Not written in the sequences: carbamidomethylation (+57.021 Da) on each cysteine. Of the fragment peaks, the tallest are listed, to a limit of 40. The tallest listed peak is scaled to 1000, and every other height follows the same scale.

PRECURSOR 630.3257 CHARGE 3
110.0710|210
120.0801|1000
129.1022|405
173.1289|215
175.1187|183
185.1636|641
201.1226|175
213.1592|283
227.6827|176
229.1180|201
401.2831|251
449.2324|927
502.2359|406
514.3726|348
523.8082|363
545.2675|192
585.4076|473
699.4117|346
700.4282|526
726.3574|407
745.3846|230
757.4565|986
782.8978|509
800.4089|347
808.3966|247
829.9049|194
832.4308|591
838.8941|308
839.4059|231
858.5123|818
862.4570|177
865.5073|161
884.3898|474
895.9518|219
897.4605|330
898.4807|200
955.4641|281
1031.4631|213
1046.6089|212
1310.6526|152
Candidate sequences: {"VLNDHSM(ox)AFTGDALLIR": 0.85}
Formula: C82H133N23O26S | Calculated monoisotopic mass: 1887.9513 Da | Error: +2.1 ppm | Share of listed intensity explained: 48% | Cleavages seen: 10 of 16 | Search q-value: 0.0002 | Protein: Persulfide dioxygenase ETHE1, mitochondrial (ETHE1, O95571) | Position in protein: 143-159 | Measured neutral mass: 1887.955 Da | Specificity: one end was not made by the enzyme
Fragment ions: 120.0801 Imm-F, 757.4565 y7, 858.5123 y8, 185.1636 a2, 700.4282 y6, 884.3898 b8, 585.4076 y5, 514.3726 y4, 838.8941 y15^2+, 213.1592 b2, 401.2831 y3, 1031.4631 b9, 110.0710 Imm-H, 829.9049 y15-H2O^2+, 175.1187 y1, 1310.6526 y12

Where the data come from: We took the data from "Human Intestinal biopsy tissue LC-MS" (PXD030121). The sample was prepared from Homo sapiens. Recorded for this sample: material: colon biopsy tissue; clinical group: severe ulcerative colitis; treatment: none (no infliximab history). For digestion, trypsin was used. Acquisition: HCD on Orbitrap Exploris 480.